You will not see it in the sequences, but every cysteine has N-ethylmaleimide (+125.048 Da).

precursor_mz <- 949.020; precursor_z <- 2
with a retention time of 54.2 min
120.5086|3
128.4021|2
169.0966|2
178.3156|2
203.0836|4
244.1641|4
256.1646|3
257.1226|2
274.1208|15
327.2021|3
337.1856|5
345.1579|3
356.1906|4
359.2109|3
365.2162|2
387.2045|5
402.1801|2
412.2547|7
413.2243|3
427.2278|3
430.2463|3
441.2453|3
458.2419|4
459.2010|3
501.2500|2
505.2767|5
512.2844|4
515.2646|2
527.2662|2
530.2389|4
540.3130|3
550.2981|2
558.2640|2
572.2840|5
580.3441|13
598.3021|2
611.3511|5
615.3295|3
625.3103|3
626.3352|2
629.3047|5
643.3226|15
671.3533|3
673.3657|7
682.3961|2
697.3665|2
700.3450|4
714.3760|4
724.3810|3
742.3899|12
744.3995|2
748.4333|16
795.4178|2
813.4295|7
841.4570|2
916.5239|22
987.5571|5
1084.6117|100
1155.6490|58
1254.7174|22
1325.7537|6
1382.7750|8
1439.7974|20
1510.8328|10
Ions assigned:
* 1084.61 = y12
* 1155.65 = y13
* 1254.72 = y14
* 916.52 = y10
* 1439.80 = y17
* 748.43 = y8
* 643.32 = b8
* 274.12 = b3
* 580.34 = y6
* 742.39 = b9
* 1510.83 = y18
* 1382.78 = y16
* 813.43 = b10
* 412.25 = y4
* 1325.75 = y15
* 572.28 = b7
* 505.28 = int. PAPAPA
* 337.19 = int. APAP
* 987.56 = y11
* 387.20 = b4
* 458.24 = b5
* 244.16 = y2
* 203.08 = b2
* 615.33 = a8
* 327.20 = int. AALA
* 724.38 = b9-H2O
* 256.16 = int. AAL
* 430.25 = a5
* 625.31 = b8-H2O
* 359.21 = a4
* 515.26 = b6
* 795.42 = b10-H2O
* 257.12 = int. AGGA
* 169.10 = int. AP
Best hit: MAALAGGAVAPAPAPAPAPAPK, probability 0.99
Modified residues: none; Formula: C86H141N23O23S; Calculated mass: 1896.0291 Da; Matched intensity: 82%; Residues whose order the peaks leave open: M1-A2, P13-A14, P15-A16, P17-A18, P19-A20, P21-K22

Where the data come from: Organisms in this study: Yarrowia lipolytica and Rhodotorula toruloides. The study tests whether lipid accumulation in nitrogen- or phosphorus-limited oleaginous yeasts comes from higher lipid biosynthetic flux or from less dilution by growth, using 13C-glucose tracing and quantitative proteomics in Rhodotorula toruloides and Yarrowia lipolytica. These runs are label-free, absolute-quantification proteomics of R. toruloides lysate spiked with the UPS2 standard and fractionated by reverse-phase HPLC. The sample: strain: IFO0880; material: cells; method: label-free data-dependent acquisition, Orbitrap Fusion Lumos. Proteins were cut into peptides with trypsin. Fragmentation by HCD.